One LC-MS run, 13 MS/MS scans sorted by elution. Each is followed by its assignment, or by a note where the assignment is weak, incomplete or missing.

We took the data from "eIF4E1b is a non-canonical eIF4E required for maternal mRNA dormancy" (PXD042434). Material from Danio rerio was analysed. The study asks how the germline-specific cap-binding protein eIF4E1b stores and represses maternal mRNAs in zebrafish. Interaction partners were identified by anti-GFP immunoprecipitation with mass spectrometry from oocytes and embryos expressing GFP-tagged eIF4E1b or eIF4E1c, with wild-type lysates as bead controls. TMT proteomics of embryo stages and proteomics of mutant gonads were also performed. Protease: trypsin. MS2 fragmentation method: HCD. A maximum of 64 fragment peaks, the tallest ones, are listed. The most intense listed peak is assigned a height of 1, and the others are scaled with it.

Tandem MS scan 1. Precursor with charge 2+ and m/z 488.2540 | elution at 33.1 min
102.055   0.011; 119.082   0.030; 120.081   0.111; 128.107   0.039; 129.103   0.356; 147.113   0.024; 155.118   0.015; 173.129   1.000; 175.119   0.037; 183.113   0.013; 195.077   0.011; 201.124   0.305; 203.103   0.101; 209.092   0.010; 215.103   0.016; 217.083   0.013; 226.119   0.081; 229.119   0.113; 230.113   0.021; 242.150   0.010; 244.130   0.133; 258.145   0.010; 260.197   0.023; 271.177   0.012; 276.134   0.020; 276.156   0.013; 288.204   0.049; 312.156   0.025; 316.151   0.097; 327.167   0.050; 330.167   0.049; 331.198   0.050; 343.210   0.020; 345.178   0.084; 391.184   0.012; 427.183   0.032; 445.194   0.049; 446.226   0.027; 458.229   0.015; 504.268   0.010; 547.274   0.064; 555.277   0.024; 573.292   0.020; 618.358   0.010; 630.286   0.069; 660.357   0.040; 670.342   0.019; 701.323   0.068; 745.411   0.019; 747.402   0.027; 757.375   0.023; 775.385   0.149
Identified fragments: 102.06: Imm-E | 129.10: y1-H2O | 147.11: y1 | 173.13: a2 | 183.11: b2-H2O | 201.12: b2 | 229.12: int(DI) | 244.13: y2-H2O | 316.15: b3 | 391.18: y3 | 547.27: y5 | 660.36: y6 | 757.38: y7-H2O | 775.39: y7
Sequences that fit:
* LSDIGVEDK [likely]

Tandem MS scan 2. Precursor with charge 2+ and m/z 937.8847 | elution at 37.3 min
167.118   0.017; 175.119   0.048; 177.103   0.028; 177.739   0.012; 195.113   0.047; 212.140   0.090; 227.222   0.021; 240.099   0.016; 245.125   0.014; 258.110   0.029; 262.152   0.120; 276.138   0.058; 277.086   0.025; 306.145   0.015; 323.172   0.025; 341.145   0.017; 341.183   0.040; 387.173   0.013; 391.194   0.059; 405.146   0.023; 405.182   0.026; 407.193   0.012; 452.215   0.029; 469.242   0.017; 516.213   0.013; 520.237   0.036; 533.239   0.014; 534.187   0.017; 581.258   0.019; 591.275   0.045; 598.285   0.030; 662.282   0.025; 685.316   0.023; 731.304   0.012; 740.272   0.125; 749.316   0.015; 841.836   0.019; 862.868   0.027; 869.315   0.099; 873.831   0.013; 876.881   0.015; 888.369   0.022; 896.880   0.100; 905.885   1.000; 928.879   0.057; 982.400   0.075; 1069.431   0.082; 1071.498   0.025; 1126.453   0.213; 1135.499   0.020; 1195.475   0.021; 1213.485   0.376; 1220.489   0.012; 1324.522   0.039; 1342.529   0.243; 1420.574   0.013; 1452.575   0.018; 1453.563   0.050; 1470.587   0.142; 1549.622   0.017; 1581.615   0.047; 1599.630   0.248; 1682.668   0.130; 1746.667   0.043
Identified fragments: 175.12: y1 | 212.14: b2-CH4SO | 240.10: int(EQ-H2O) | 245.13: y2-NH3 | 258.11: int(EQ) | 262.15: y2 | 276.14: b2 | 277.09: int(M[+15.9949]E) | 341.18: b3-CH4SO | 387.17: b3-H2O | 391.19: y3 | 405.15: int(M[+15.9949]EQ) | 405.18: b3 | 469.24: b4-CH4SO | 516.21: b4-NH3 | 520.24: y4 | 533.24: b4 | 534.19: int(M[+15.9949]EQE) | 591.28: y5 | 598.29: b5-CH4SO | 662.28: b5 | 685.32: b6-CH4SO | 731.30: b6-H2O | 740.27: y6 | 749.32: b6 | 841.84: y15-CH4SO(2+) | 869.32: y7 | 873.83: y15(2+) | 905.89: p-CH4SO(2+) | 928.88: p-H2O(2+) | 982.40: y8 | 1069.43: y9 | 1071.50: b10-CH4SO | 1126.45: y10 | 1135.50: b10 | 1195.48: y11-H2O | 1213.49: y11 | 1220.49: b11-CH4SO | 1324.52: y12-H2O | 1342.53: y12 | 1420.57: b13-CH4SO | 1452.58: y13-H2O | 1453.56: y13-NH3 | 1470.59: y13 | 1549.62: b14-CH4SO | 1581.62: y14-H2O | 1599.63: y14 | 1682.67: y15-CH4SO | 1746.67: y15
Sequences that fit:
* KM[+15.9949]EQESGSLEC[+45.9877]AEESR [probable]
Organism: Danio rerio

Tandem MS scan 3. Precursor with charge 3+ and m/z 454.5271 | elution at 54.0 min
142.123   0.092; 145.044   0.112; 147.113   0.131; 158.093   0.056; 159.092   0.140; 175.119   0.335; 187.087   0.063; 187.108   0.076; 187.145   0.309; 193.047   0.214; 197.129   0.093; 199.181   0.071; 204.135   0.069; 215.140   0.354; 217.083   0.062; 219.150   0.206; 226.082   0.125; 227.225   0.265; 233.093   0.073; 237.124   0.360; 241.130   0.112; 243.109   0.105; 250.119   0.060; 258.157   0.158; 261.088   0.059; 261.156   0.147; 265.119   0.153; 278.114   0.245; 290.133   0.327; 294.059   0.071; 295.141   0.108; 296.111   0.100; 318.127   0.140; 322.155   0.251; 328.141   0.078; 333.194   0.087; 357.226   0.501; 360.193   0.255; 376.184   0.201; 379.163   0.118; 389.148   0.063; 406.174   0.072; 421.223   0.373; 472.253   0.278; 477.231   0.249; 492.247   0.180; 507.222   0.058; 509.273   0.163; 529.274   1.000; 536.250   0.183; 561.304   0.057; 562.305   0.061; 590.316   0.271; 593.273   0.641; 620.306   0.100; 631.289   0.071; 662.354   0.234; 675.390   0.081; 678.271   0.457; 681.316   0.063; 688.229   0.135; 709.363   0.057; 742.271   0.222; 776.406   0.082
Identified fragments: 158.09: y1-NH3 | 175.12: y1 | 187.15: a2 | 197.13: b2-H2O | 215.14: b2 | 258.16: y2-CH4SO | 322.16: y2 | 357.23: y3-CH4SO | 360.19: b3-H2O | 379.16: int(TYN) | 406.17: int(YNQ) | 421.22: y3 | 472.25: y4-CH4SO | 492.25: b4 | 507.22: int(TYNQ) | 529.27: y5-CH4SO | 536.25: y4 | 593.27: y5 | 620.31: b5 | 678.27: y6-CH4SO | 742.27: y6
Sequences that fit:
* ITYNQC[+45.9877]GDVM[+15.9949]R [probable]

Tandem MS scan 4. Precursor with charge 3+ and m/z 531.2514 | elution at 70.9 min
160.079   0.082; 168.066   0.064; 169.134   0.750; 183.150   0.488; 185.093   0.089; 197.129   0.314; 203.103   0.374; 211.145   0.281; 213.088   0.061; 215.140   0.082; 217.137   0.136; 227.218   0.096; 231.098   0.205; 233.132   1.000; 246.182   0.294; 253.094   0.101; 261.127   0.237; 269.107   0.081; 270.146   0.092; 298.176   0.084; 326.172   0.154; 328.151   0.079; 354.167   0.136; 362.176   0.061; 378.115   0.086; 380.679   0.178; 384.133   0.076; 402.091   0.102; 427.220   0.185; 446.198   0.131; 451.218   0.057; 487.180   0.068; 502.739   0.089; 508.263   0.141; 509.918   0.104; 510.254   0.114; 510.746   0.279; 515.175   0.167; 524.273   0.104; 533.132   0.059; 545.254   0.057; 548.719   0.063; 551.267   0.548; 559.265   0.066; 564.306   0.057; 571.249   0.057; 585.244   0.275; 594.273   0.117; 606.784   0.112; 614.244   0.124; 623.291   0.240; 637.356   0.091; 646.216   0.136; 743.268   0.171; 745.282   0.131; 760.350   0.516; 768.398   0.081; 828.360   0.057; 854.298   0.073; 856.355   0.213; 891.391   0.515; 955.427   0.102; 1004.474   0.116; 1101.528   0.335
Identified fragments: 197.13: b2-CH4SO | 233.13: a2 | 246.18: y2 | 261.13: b2 | 298.18: b3-CH4SO | 328.15: int(TEP) | 362.18: b3 | 378.12: int(DC[+45.9877]I) | 380.68: y6(2+) | 384.13: int(MHD) | 402.09: int(HDC[+45.9877]) | 427.22: b4-CH4SO | 446.20: y7(2+) | 502.74: y8(2+) | 508.26: y4 | 509.92: p-CH4SO(3+) | 510.25: p-CH4SO(3+) iso1 | 515.18: int(HDC[+45.9877]I) | 524.27: b5-CH4SO | 533.13: int(MHDC[+45.9877]) | 551.27: y9(2+) | 594.27: int(PIMHD) | 606.78: y10-H2O(2+) | 623.29: y5 | 637.36: b6-CH4SO | 743.27: int(PIMHDC[+45.9877]) | 760.35: y6 | 768.40: b7-CH4SO | 891.39: y7 | 1004.47: y8 | 1101.53: y9
Sequences that fit:
* M[+15.9949]LTEPIMHDC[+45.9877]IVK [probable]
Organism: Danio rerio

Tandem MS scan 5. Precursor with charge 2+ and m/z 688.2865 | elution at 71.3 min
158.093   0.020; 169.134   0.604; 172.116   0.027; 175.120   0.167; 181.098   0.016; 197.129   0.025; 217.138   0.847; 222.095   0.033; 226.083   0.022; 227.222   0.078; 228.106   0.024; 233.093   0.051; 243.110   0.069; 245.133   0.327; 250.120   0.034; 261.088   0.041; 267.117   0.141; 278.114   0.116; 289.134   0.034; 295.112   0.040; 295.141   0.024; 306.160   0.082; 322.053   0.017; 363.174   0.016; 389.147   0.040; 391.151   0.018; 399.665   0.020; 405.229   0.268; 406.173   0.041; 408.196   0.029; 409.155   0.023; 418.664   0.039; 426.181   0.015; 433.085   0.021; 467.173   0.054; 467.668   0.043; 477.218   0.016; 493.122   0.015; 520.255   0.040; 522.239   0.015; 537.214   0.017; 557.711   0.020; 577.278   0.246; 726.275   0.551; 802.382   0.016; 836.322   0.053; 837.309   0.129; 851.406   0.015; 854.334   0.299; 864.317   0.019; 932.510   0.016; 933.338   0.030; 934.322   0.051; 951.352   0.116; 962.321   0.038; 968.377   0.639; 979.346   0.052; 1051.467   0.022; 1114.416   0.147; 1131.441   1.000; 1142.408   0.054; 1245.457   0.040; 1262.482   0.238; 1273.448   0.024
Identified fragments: 158.09: y1-NH3 | 175.12: y1 | 217.14: a2 | 243.11: int(NQ) | 245.13: b2 | 250.12: int(YN-CO) | 267.12: int(MY-CO) | 278.11: int(YN) | 289.13: y2-NH3 | 295.11: int(MY) | 306.16: y2 | 322.05: int(C[+45.9877]GD) | 405.23: y3 | 406.17: int(YNQ) | 408.20: b3 | 409.16: int(MYN) | 418.66: y7-H2O(2+) | 520.26: y4 | 522.24: b4 | 537.21: int(MYNQ) | 557.71: y9-NH3(2+) | 577.28: y5 | 726.28: y6 | 836.32: y7-H2O | 837.31: y7-NH3 | 854.33: y7 | 951.35: y8-NH3 | 968.38: y8 | 1114.42: y9-NH3 | 1131.44: y9 | 1245.46: y10-NH3 | 1262.48: y10
Sequences that fit:
* IMYNQC[+45.9877]GDVMR [probable]
Organism: Danio rerio

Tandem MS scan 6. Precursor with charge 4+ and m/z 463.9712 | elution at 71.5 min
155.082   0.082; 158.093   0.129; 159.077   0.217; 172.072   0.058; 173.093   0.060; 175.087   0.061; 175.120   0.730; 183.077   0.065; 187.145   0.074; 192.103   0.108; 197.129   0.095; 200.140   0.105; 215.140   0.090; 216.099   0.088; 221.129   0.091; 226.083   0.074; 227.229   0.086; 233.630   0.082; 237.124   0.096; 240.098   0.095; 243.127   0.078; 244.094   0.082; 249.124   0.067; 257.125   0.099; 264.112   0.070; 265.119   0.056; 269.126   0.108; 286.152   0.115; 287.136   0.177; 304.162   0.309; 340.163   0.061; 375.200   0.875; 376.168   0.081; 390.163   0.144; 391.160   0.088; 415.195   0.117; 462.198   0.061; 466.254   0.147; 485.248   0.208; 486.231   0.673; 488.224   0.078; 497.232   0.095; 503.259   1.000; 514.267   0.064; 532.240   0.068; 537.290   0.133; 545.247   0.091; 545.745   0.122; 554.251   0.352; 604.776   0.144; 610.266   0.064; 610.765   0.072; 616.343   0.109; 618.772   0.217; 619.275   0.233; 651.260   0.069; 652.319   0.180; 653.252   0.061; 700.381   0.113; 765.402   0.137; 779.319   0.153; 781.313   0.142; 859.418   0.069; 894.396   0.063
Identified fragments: none
Sequences that fit: not identified

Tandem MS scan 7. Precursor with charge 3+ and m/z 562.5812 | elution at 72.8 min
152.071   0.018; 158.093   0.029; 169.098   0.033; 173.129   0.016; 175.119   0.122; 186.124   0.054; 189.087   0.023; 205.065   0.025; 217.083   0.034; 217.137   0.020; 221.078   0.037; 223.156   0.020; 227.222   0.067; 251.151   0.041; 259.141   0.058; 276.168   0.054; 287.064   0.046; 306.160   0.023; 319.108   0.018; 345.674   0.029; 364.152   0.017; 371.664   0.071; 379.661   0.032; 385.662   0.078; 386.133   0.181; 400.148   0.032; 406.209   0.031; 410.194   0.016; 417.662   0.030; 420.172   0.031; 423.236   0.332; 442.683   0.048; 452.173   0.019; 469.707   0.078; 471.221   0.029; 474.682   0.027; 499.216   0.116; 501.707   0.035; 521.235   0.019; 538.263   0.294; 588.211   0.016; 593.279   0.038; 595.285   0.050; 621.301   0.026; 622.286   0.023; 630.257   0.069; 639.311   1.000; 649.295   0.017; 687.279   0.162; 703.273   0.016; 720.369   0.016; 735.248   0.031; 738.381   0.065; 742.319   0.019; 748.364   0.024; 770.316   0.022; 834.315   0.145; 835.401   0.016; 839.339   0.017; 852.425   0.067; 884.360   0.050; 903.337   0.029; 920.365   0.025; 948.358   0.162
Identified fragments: 158.09: y1-NH3 | 175.12: y1 | 189.09: int(TD-CO) | 205.07: int(GM[+15.9949]) | 217.08: int(TD) | 221.08: a2 | 223.16: int(HL-CO) | 251.15: int(HL) | 259.14: y2-NH3 | 276.17: y2 | 287.06: int(C[+45.9877]H) | 319.11: int(GM[+15.9949]N) | 364.15: int(TDF) | 386.13: b3 | 400.15: int(C[+45.9877]HL) | 406.21: y3-NH3 | 417.66: b7(2+) | 423.24: y3 | 471.22: a4 | 474.68: b8(2+) | 499.22: b4 | 521.24: y4-NH3 | 538.26: y4 | 621.30: y5-H2O | 622.29: y5-NH3 | 630.26: b5 | 639.31: y5 | 687.28: b6 | 720.37: y6-H2O | 738.38: y6 | 770.32: b7-CH4SO | 834.32: b7 | 835.40: y7-NH3 | 852.43: y7 | 884.36: b8-CH4SO | 920.37: a8 | 948.36: b8
Sequences that fit:
* VC[+45.9877]HLMGM[+15.9949]NVTDFTR [likely]
* VC[+45.9877]HLM[+15.9949]GMNVTDFTR [unlikely]
Same sequence; the site is what is uncertain.
Organism: Danio rerio

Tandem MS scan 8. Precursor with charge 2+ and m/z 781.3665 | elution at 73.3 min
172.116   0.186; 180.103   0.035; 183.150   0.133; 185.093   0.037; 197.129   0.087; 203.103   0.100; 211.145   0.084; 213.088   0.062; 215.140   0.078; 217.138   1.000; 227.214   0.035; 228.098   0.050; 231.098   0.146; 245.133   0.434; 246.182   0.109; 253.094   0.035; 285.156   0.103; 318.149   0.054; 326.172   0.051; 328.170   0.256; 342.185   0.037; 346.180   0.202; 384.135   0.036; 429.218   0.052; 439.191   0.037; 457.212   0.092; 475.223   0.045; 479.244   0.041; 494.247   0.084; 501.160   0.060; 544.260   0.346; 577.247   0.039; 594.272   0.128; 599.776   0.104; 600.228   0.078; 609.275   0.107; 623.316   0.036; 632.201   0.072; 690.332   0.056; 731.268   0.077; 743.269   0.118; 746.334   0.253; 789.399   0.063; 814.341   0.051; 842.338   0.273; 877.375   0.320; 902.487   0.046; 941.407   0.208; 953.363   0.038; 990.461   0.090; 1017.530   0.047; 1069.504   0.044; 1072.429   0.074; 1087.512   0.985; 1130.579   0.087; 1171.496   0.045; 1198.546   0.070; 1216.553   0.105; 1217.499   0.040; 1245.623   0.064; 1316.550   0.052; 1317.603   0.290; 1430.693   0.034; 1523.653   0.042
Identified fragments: 183.15: int(PI-CO) | 197.13: int(LT-H2O) | 203.10: int(TE-CO) | 211.15: int(PI) | 213.09: int(TE-H2O) | 215.14: int(LT) | 217.14: a2 | 231.10: int(TE) | 245.13: b2 | 246.18: y2 | 253.09: int(HD) | 328.17: b3-H2O | 342.19: int(PIM) | 346.18: b3 | 384.14: int(MHD) | 439.19: y7(2+) | 457.21: b4-H2O | 475.22: b4 | 479.24: int(PIMH) | 494.25: y4 | 501.16: int(HDC[+45.9877]V) | 544.26: y9(2+) | 594.27: int(PIMHD) | 599.78: y10-H2O(2+) | 609.28: y5 | 743.27: int(PIMHDC[+45.9877]) | 746.33: y6 | 877.38: y7 | 990.46: y8 | 1069.50: y9-H2O | 1087.51: y9 | 1198.55: y10-H2O | 1216.55: y10 | 1316.55: b11 | 1317.60: y11 | 1430.69: y12
Sequences that fit:
* MLTEPIMHDC[+45.9877]VVK [probable]
Organism: Danio rerio

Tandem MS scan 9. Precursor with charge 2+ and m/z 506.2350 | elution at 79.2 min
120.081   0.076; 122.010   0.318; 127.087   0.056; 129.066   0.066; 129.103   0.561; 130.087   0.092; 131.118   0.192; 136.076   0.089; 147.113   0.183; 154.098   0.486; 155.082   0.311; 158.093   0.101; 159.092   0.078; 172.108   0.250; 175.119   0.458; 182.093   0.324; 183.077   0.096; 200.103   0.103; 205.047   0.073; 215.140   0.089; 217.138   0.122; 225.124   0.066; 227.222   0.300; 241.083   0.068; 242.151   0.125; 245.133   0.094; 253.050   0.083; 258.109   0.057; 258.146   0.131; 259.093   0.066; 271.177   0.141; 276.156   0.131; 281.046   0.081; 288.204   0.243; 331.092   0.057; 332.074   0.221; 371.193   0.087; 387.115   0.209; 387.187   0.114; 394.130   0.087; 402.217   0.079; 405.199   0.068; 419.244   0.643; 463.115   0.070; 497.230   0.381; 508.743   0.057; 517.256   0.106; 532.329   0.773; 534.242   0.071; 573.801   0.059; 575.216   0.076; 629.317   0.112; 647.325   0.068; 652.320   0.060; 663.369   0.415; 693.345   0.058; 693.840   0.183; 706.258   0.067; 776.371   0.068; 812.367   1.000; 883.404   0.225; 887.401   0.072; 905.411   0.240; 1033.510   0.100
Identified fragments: 158.09: y1-NH3 | 172.11: a2 | 175.12: y1 | 182.09: b2-H2O | 183.08: b2-NH3 | 200.10: b2 | 217.14: int(ML-CO) | 245.13: int(ML) | 253.05: int(C[+45.9877]M-CO) | 271.18: y2-NH3 | 281.05: int(C[+45.9877]M) | 288.20: y2 | 331.09: b3-H2O | 332.07: b3-NH3 | 394.13: int(C[+45.9877]ML) | 402.22: y3-NH3 | 419.24: y3 | 463.12: b4-NH3 | 497.23: p-H2O(2+) | 532.33: y4 | 575.22: b5-H2O | 663.37: y5 | 706.26: b6-H2O | 812.37: y6 | 883.40: y7
Sequences that fit:
* QAC[+45.9877]MLMIR [probable]
Organism: Danio rerio

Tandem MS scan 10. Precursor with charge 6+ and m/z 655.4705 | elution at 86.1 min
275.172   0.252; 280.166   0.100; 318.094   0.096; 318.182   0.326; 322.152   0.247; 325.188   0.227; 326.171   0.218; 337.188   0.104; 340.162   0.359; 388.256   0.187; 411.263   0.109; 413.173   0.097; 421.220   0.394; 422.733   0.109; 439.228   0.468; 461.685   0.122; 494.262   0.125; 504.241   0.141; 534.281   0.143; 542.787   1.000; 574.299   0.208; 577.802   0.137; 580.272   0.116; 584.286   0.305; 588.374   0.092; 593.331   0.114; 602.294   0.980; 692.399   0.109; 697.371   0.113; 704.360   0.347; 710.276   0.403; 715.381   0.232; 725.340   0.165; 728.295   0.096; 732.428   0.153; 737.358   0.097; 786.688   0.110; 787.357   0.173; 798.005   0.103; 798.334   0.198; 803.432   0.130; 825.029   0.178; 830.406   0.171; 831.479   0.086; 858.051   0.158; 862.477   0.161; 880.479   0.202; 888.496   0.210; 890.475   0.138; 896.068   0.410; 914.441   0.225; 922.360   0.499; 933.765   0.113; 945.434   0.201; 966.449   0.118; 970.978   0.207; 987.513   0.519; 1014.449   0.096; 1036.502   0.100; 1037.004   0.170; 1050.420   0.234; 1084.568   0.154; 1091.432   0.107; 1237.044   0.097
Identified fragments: 275.17: y2 | 318.09: int(DDS) | 322.15: b3-H2O | 325.19: int(PIN) | 340.16: b3 | 388.26: y3 | 421.22: b4-H2O | 439.23: b4 | 574.30: a5 | 577.80: y10(2+) | 584.29: b5-H2O | 588.37: y5 | 602.29: b5 | 697.37: b6-H2O | 715.38: b6 | 786.69: y20(3+) | 825.03: y21(3+) | 830.41: b7 | 831.48: y7 | 858.05: y22(3+) | 888.50: y8 | 896.07: y23(3+) | 914.44: y16(2+) | 933.77: y24(3+) | 945.43: b8 | 970.98: y17(2+) | 1014.45: b9-H2O | 1036.50: y18(2+) | 1037.00: y18(2+) iso1 | 1237.04: y21(2+)
Sequences that fit:
* THTVYIDDSPINVDC[+45.9877]HMISEGREDEHGGWTVIQK [probable]
Organism: Danio rerio

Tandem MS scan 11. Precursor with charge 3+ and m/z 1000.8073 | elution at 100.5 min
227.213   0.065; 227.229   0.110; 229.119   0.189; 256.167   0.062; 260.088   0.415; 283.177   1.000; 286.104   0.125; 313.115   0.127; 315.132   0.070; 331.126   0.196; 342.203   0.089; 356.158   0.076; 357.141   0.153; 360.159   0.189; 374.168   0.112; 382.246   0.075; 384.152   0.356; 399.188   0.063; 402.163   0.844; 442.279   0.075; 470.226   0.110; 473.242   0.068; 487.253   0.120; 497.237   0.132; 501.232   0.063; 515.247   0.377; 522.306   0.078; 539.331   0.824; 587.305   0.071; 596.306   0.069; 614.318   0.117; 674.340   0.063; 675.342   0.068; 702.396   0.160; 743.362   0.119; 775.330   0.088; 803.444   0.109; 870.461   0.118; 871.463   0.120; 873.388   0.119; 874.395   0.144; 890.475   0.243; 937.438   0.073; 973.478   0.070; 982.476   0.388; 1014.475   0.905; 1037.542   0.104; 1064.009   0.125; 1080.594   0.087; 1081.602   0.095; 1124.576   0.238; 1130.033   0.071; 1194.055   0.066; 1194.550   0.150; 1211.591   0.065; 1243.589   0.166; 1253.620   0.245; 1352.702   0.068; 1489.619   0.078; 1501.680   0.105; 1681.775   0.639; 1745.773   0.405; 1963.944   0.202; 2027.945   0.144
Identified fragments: 229.12: int(VE) | 256.17: int(AAI) | 260.09: b3 | 283.18: int(PGK) | 313.12: b4-H2O | 315.13: int(GDAA) | 331.13: b4 | 342.20: int(IVE) | 360.16: int(VEM) | 374.17: a5 | 382.25: int(VPGK) | 384.15: b5-H2O | 402.16: b5 | 442.28: y4 | 473.24: int(IVEM) | 487.25: a6 | 497.24: b6-H2O | 515.25: b6 | 522.31: y5-NH3 | 539.33: y5 | 596.31: b7-H2O | 614.32: b7 | 702.40: y6 | 743.36: b8 | 803.44: y7 | 873.39: y15(2+) | 874.40: b9 | 890.48: y8 | 937.44: y16(2+) | 982.48: y18-CH4SO(2+) | 1014.48: y18(2+) | 1037.54: y9 | 1064.01: y19(2+) | 1124.58: y10 | 1194.06: y21(2+) | 1194.55: y21(2+) iso1 | 1211.59: y22-CH4SO(2+) | 1243.59: y22(2+) | 1253.62: y11 | 1352.70: b14 | 1501.68: y13 | 1681.78: y15-CH4SO | 1745.77: y15 | 1963.94: y18-CH4SO | 2027.95: y18
Sequences that fit:
* SGDAAIVEMVPGKPM[+15.9949]C[+45.9877]VESFSTYPPLGR [probable]
Organism: Danio rerio

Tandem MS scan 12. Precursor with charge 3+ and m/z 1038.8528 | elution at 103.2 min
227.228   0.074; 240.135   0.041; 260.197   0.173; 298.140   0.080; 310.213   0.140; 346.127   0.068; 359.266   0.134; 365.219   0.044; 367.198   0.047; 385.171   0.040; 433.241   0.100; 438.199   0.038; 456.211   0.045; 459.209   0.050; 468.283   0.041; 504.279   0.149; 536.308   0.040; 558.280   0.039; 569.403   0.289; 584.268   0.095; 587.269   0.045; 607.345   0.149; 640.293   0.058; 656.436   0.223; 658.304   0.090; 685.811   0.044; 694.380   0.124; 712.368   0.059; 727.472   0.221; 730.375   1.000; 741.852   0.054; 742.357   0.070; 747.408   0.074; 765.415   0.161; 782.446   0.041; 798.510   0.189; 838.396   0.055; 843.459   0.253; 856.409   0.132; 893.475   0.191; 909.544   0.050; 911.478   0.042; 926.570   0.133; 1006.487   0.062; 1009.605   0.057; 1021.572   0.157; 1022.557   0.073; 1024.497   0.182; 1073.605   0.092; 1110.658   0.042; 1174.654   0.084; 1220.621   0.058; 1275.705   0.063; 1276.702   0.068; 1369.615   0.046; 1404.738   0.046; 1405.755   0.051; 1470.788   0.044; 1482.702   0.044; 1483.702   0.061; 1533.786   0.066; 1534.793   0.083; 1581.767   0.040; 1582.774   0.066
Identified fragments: 240.14: b2-H2O | 260.20: y2 | 298.14: int(EAP) | 310.21: int(PIV) | 346.13: int(PVC[+45.9877]) | 359.27: y3 | 365.22: int(PAPV) | 367.20: int(APTP) | 459.21: int(PVC[+45.9877]L) | 558.28: int(PVC[+45.9877]LV) | 569.40: y5 | 587.27: b5 | 640.29: b6-H2O | 656.44: y6 | 658.30: b6 | 727.47: y7 | 741.85: b14(2+) | 742.36: b14(2+) iso1 | 798.51: y8 | 838.40: b8-H2O | 856.41: b8 | 909.54: y9-NH3 | 926.57: y9 | 1006.49: b10-H2O | 1009.61: y10-CH4SO | 1024.50: b10 | 1073.61: y10 | 1110.66: y11-CH4SO | 1174.65: y11 | 1220.62: b12 | 1275.71: y12 | 1276.70: y12 iso1 | 1369.62: b13 | 1404.74: y13 | 1482.70: b14 | 1483.70: b14 iso1 | 1533.79: y14 | 1534.79: y14 iso1 | 1581.77: b15 | 1582.77: b15 iso1
Sequences that fit:
* EKAEEAPTPAPVC[+45.9877]LVEETTM[+15.9949]QAASPIVLK [probable]
Organism: Danio rerio

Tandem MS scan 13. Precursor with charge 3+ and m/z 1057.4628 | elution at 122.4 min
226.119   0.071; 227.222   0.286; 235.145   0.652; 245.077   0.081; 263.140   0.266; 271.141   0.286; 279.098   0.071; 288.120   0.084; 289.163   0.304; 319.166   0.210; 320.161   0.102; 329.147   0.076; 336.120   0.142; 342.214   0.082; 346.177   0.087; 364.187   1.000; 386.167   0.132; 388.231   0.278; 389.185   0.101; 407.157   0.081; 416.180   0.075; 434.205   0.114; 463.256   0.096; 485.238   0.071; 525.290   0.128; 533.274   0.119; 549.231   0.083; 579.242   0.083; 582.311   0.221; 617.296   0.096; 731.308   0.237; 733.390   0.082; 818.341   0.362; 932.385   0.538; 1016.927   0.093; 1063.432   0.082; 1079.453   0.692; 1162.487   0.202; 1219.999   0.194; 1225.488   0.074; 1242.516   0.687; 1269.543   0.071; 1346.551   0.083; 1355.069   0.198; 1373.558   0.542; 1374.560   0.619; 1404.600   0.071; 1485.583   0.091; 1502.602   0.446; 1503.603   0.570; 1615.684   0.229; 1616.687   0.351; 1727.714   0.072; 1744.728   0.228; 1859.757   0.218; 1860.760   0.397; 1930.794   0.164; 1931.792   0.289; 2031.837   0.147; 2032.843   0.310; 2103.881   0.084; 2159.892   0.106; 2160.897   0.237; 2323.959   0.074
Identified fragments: 235.15: int(YV-CO) | 245.08: int(DE) | 263.14: int(YV) | 271.14: int(VGN) | 279.10: int(DY) | 288.12: int(TAD) | 289.16: y2 | 320.16: int(YVG) | 329.15: int(NVD) | 336.12: int(DYG) | 346.18: b3-H2O | 364.19: b3 | 386.17: int(GNVD) | 388.23: y3 | 407.16: int(DYGA) | 434.21: int(YVGN) | 463.26: b4 | 525.29: y4 | 582.31: y5 | 617.30: b6-NH3 | 731.31: y6 | 733.39: b7 | 818.34: y7 | 932.39: y8 | 1079.45: y9 | 1225.49: y10-NH3 | 1242.52: y10 | 1373.56: y11 | 1374.56: y11 iso1 | 1485.58: y12-NH3 | 1502.60: y12 | 1503.60: y12 iso1 | 1615.68: y13 | 1616.69: y13 iso1 | 1727.71: y14-NH3 | 1744.73: y14 | 1859.76: y15 | 1860.76: y15 iso1 | 1930.79: y16 | 1931.79: y16 iso1 | 2031.84: y17 | 2032.84: y17 iso1 | 2159.89: y19 | 2160.90: y19 iso1
Sequences that fit:
* SIYVGNVDYGATADELEMYFNSC[+45.9877]GHVNR [probable]
Organism: Danio rerio